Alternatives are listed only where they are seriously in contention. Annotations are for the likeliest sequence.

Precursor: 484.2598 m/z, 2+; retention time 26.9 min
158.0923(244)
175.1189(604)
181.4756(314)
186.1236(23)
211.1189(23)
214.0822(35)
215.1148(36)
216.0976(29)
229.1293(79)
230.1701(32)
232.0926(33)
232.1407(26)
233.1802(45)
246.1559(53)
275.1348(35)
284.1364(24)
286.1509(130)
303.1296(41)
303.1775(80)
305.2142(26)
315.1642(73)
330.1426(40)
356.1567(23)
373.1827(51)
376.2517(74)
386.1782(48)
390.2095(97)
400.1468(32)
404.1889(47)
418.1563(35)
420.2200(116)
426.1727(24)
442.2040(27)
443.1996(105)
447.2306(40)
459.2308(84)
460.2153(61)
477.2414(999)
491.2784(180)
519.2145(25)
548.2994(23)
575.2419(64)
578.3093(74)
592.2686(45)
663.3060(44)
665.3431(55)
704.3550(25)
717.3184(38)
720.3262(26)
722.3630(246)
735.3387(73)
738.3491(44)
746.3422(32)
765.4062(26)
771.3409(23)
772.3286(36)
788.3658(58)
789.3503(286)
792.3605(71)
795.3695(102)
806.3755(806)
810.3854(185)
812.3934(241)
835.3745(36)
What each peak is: 175.12 is y1 +R, 246.16 is y2 +A, 303.18 is y3 +G, 390.21 is y4 +S, 477.24 is y5 +S, 592.27 is y6 +D, 376.25 is b1 +[TMTpro]-A, 491.28 is b2 +D, 578.31 is b3 +S, 665.34 is b4 +S, 722.36 is b5 +G, 158.09 is y1-NH3, 229.13 is y2-NH3, 286.15 is y3-NH3, 373.18 is y4-NH3, 459.23 is y5-H2O, 460.22 is y5-NH3, 575.24 is y6-NH3, 704.36 is b5-H2O, 214.08 is internal SSG-H2O, 216.10 is internal SGA, 232.09 is internal SSG, 303.13 is internal SSGA, 305.21 is intact tag
First choice: [TMTpro]-ADSSGAR
P(correct): 0.99
Alternatives: none
Modifications: a TMTpro tag on the N-terminus
Theoretical neutral mass: 966.5055 Da
Cleavages seen: 6 of 6
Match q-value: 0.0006
Order not shown by the fragments: none

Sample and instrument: The study covers Homo sapiens and Mus musculus. The sample: run type: fraction series; material: hippocampus; tmt channels: wild type and Crbn knockout mice (4 each); fraction: 4. Enzyme: trypsin. Acquired on Orbitrap Eclipse with HCD.